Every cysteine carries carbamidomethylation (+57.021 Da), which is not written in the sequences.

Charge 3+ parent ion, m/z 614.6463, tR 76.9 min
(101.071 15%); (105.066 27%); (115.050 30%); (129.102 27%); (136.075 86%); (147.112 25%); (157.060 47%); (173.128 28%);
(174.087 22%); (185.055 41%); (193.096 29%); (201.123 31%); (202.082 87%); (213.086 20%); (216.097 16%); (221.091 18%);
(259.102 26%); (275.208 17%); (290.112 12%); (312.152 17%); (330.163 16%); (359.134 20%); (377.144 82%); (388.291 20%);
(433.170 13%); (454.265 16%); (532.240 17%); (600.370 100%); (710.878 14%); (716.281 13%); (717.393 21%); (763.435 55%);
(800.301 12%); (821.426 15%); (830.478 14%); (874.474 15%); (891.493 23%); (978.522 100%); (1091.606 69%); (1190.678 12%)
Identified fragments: 147.112 y1, 275.208 y2, 388.291 y3, 600.370 y5, 763.435 y6, 891.493 y7, 978.522 y8, 1091.606 y9, 1190.678 y10, 202.082 b2, 259.102 b3, 129.102 y1-H2O, 185.055 b2-NH3, 174.087 a2, 173.128 internal TV-CO, 193.096 internal GY-CO, 201.123 internal TV, 213.086 internal PD, 216.097 internal SQ, 221.091 internal GY, 312.152 internal ETV-H2O, 330.163 internal ETV, 454.265 internal PDLK, 101.071 imm. Q, 136.075 imm. Y
Best match: SNGYETVLSQYPDLKK [99%]
Mods: none
Chemical formula: C82H128N20O28
Calculated mass: 1840.9207 Da
Intensity explained: 72%
Cleavages seen: 11 of 15
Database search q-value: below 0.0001
Stretches of unproven order: S1-N2, Y4-T6, P12-D13

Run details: Proteolytic enzyme: trypsin. Setup: Orbitrap Exploris 480, HCD.